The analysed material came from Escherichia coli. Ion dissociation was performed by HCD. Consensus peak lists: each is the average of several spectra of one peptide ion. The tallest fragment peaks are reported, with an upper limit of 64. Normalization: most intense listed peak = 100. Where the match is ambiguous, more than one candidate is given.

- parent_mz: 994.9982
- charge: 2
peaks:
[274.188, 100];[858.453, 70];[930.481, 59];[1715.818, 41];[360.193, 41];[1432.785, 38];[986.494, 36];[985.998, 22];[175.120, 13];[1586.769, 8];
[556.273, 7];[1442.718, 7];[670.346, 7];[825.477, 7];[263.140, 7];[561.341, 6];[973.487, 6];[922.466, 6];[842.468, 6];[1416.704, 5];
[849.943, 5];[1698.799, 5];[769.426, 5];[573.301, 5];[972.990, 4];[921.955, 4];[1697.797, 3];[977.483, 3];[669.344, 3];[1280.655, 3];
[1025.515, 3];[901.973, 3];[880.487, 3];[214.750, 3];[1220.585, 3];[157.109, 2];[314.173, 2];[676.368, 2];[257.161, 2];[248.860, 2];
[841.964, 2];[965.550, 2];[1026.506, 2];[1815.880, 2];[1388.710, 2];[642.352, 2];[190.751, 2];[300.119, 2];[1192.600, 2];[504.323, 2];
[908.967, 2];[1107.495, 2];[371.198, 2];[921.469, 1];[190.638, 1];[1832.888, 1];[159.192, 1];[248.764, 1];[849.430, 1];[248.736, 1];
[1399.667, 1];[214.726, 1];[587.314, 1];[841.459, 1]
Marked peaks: 157.109 -> y1-H2O; 175.120 -> y1; 257.161 -> y2-NH3; 274.188 -> y2; 300.119 -> int PSD; 556.273 -> y5-NH3; 573.301 -> y5; 769.426 -> y7; 985.998 -> precursor-H2O++; 986.494 -> precursor-NH3++; 1107.495 -> b7; 1192.600 -> a8; 1220.585 -> b8; 1388.710 -> a10; 1399.667 -> b10-NH3; 1416.704 -> b10; 1697.797 -> b13-H2O; 1698.799 -> b13-NH3; 1715.818 -> b13; 1815.880 -> y14-NH3; 1832.888 -> y14
Assignment: RLLTTC[Glutathione]NIPVPSDVR, probability 90%
Modifications: glutathionylation on C6
Calculated mass: 1987.9819 Da
Explained intensity: 44%
Bond coverage: 6 of 14
Protein match: Phosphoglycerate kinase (pgk, P0A799)
Location: 244-258
Species: Escherichia coli
Residues the ladder does not order: L2-N7, P9-V10, P11-D13